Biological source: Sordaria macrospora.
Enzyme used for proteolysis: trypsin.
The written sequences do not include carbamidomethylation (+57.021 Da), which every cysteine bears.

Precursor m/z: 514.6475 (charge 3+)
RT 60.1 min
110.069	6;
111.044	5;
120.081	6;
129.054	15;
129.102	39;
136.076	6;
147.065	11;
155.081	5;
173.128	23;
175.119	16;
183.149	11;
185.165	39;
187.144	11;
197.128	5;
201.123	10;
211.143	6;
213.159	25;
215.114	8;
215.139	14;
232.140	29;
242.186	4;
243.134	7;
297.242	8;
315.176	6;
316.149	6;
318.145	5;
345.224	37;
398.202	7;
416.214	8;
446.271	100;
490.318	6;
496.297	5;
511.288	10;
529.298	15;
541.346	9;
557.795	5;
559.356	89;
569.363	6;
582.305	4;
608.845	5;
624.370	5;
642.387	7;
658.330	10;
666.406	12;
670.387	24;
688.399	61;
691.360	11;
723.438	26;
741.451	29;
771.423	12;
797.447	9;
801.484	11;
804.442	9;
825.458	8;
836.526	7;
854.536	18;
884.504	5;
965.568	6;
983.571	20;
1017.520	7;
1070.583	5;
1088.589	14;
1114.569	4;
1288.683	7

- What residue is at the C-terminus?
  Arginine (R)

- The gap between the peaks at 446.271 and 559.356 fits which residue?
  The separation is 113.085, consistent with leucine or isoleucine (L/I) at residue mass 113.084.

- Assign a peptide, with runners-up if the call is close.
    VLIKDATLELTLGR | 0.99

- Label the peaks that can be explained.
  {"175.119": "y1", "185.165": "a2", "187.144": "int(TL-CO)", "197.128": "int(TL-H2O)", "213.159": "b2", "215.114": "y2-NH3", "215.139": "int(TL)", "232.140": "y2", "242.186": "int(IK)", "243.134": "int(LE)", "345.224": "y3", "416.214": "int(KDAT)", "446.271": "y4", "541.346": "y5-H2O", "559.356": "y5", "569.363": "b5", "608.845": "y11^2+", "670.387": "y6-H2O", "688.399": "y6", "723.438": "b7-H2O", "741.451": "b7", "801.484": "y7", "836.526": "b8-H2O", "854.536": "b8", "965.568": "b9-H2O", "983.571": "b9", "1070.583": "y10-H2O", "1088.589": "y10"}
Likely also present: TVDLPGYMGIAHLR, charge 3, m/z 514.94; its peaks: b2 201.123, b3 316.149, y4 496.297, y6 666.406, y7 797.447